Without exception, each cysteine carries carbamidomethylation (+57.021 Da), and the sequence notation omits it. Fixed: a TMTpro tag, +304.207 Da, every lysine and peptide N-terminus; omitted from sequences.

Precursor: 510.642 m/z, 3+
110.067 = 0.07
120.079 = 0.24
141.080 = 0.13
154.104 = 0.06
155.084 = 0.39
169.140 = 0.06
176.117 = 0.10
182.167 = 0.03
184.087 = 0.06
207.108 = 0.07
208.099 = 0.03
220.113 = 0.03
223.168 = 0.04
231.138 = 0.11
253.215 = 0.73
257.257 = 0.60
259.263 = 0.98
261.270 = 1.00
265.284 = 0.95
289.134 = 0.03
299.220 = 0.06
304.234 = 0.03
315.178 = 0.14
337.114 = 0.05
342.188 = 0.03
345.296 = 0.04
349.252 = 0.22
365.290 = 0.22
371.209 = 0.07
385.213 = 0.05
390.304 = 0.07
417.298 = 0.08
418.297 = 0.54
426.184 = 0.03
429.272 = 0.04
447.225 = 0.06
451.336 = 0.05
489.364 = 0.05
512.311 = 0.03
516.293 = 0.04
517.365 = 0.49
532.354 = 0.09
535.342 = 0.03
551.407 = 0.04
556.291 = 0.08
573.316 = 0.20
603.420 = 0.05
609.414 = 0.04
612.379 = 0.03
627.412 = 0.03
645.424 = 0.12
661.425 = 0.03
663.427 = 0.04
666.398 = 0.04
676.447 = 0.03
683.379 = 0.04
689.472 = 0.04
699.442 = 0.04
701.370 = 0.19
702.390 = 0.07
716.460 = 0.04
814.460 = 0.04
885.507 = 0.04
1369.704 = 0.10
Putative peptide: LVQALQGPLMR (prob. 99%)
Modified residues: only the fixed ones; Monoisotopic mass: 1528.9084 Da; Intensity explained: 19%; Bond coverage: 7 of 10; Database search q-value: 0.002
Ions assigned:
289.134,y(2)-NH3+
390.304,a(1)+
418.297,b(1)+
516.293,y(4)+
517.365,b(2)+
556.291,y(5)-NH3+
573.316,y(5)+
627.412,b(3)-H2O+
645.424,b(3)+
701.370,y(6)+
716.460,b(4)+
814.460,y(7)+

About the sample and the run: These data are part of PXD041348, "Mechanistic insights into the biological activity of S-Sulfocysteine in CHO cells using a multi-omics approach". Sample from Cricetulus griseus. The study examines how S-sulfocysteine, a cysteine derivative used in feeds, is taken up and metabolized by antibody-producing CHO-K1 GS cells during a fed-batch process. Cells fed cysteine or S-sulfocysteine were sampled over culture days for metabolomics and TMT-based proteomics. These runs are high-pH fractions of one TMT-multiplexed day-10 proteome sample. The sample: run type: fraction series; strain: CHO-K1 GS; material: cells; extract: tryptic peptides, high pH reversed-phase fraction; fraction: fraction 4. Cleavage enzyme: trypsin. These spectra were measured on timsTOF Pro.